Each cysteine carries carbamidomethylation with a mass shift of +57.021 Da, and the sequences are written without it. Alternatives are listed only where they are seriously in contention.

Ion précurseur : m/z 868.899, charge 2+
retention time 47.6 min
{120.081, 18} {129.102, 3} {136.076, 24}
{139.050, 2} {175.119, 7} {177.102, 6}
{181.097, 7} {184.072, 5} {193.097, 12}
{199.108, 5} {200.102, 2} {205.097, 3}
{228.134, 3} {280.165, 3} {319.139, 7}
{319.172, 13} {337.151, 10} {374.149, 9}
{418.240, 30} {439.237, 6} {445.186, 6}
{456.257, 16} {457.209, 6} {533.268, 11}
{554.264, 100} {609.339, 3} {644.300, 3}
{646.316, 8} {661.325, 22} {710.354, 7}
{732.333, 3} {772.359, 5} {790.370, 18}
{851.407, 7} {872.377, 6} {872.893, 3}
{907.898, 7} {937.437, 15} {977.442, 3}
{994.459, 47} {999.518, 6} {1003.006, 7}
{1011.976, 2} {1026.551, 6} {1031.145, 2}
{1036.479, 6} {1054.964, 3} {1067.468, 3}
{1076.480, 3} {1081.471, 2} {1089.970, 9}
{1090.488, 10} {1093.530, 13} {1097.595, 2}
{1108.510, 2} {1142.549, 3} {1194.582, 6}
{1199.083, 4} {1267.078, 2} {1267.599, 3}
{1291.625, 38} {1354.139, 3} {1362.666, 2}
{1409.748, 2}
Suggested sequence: MNQAPTVGFEQDVGSR with an M+1 precursor
Confidence: 0.60
Runners-up: MN(deam)QAPTVGFEQDVGSR (0.25); MNQ(deam)APTVGFEQDVGSR (0.05)
Fragment assignments (best match): 120.081 immonium F | 175.119 y1 | 177.102 internal GF-CO | 181.097 internal PT-H2O | 199.108 internal PT | 200.102 internal QA | 205.097 internal GF | 319.172 y3 | 374.149 b3 | 418.240 y4 | 445.186 b4 | 533.268 y5 | 644.300 y6-NH3 | 646.316 y12++ | 661.325 y6 | 772.359 y7-H2O | 790.370 y7 | 937.437 y8 | 994.459 y9 | 1093.530 y10 | 1194.582 y11 | 1291.625 y12 | 1362.666 y13

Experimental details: Sample: Homo sapiens. The proteins had been digested by trypsin. Tandem mass spectra were obtained by HCD.